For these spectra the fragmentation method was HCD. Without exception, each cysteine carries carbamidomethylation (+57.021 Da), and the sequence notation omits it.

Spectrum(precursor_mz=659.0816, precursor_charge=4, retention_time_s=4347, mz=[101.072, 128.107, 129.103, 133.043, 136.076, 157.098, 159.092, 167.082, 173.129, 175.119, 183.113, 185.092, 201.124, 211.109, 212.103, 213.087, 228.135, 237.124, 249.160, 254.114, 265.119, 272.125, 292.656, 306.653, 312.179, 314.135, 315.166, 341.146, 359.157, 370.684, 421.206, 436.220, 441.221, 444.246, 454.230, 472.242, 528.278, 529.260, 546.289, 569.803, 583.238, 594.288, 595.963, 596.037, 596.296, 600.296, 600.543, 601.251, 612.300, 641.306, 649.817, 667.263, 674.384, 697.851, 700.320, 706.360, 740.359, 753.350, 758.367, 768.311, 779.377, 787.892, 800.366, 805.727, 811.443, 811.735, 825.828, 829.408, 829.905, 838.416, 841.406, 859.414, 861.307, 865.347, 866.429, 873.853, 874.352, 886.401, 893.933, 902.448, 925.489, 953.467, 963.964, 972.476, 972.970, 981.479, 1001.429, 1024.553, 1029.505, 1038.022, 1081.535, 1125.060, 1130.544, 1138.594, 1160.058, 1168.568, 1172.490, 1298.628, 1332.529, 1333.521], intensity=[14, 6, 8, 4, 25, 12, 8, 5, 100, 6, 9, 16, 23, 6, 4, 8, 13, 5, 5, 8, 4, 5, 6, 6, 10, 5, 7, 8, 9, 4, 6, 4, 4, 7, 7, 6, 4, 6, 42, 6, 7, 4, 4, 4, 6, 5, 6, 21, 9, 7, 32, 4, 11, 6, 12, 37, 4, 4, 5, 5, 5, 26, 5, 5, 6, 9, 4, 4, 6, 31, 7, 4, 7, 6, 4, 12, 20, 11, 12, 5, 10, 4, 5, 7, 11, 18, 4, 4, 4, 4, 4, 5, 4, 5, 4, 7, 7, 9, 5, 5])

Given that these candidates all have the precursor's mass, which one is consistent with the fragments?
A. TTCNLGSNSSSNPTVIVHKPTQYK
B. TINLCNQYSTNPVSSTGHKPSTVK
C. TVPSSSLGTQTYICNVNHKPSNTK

C, sequence TVPSSSLGTQTYICNVNHKPSNTK. The number of matched b and y ions is 0 for A, 0 for B and 22 for C.

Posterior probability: 99%
Fragment annotation: a2 (173.13), y5 (546.29), y12++ (706.36), y11++ (649.82), y14++ (838.42), y13++ (787.89), Imm-Y (136.08), b2 (201.12), y17++ (981.48), int PS (185.09), Imm-Q (101.07), y15-NH3++ (893.93), int PS-CO (157.10), y6 (674.38), y17-NH3++ (972.97), y8 (925.49), int PSSS (359.16), y22+++ (811.74), y11 (1298.63), b2-H2O (183.11), int PSS-H2O (254.11), y1-H2O (129.10), y17-H2O++ (972.48), a5 (444.25), y11-NH3++ (641.31), b5-H2O (454.23), y21++ (1168.57), y12-NH3++ (697.85), b5 (472.24), y10++ (569.80), y7 (811.44), y5-NH3 (529.26), y14-NH3++ (829.91), int TY-CO (237.12), y10 (1138.59), y15++ (902.45), int PS-H2O (167.08), int PSS (272.13), y21+++ (779.38), y20++ (1125.06), y5-H2O (528.28), y18-NH3++ (1029.51), y9 (1024.55), y21-NH3++ (1160.06), y19++ (1081.54), y18++ (1038.02), Imm-C(cam) (133.04), y14-H2O++ (829.41), int TY (265.12)
Likely also present: INPDTTCGNDWVCEHR (3+, m/z 658.61): y1 (175.12), b2 (228.14), y2 (312.18), y3 (441.22), y4 (601.25), y5 (700.32), y6 (886.40), y7 (1001.43), y9 (1172.49), y10 (1332.53)